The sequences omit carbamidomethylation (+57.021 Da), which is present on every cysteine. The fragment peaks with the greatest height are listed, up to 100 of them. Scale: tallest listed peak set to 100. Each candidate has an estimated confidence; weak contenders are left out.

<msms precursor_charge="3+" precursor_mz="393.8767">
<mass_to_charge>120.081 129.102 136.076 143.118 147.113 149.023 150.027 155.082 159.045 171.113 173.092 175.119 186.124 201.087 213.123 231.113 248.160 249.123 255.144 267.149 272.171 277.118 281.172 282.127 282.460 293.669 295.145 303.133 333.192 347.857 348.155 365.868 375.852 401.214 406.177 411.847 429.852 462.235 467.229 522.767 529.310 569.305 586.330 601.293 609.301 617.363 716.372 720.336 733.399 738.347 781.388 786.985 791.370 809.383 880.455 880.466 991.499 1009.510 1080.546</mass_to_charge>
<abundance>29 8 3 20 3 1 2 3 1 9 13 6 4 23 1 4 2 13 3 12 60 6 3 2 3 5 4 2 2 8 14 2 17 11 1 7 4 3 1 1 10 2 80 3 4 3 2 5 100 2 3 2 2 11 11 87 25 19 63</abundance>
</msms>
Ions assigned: 175.119 y1+, 272.171 y2+, 401.214 y3+, 529.310 y4+, 586.330 y5+, 293.669 y5++, 733.399 y6+, 880.466 y7+, 1009.510 y8+, 1080.546 y9+, 171.113 b2+, 255.144 y2-NH3+, 569.305 y5-NH3+, 716.372 y6-NH3+, 991.499 y8-H2O+, 143.118 a2+, 173.092 int(AE-CO), 186.124 int(GK), 201.087 int(AE), 249.123 int(EF-CO), 267.149 int(FF-CO), 277.118 int(EF), 295.145 int(FF), 333.192 int(FGK), 348.155 int(AEF), 462.235 int(FGKE), 120.081 Imm-F
Call: VAEFFGKEPR
Chance of being right: 99%
Modified residues: none
Elemental formula: C55H82N14O15
Calculated monoisotopic mass: 1178.6084 Da
Precursor error: -0.1 ppm
Bond coverage: 9 of 9
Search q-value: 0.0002
Order not shown by the fragments: none

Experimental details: The proteins underwent trypsin digestion. Recorded on Orbitrap Fusion Lumos. Where isotope peaks gave a fragment's charge, it was converted to its singly charged m/z.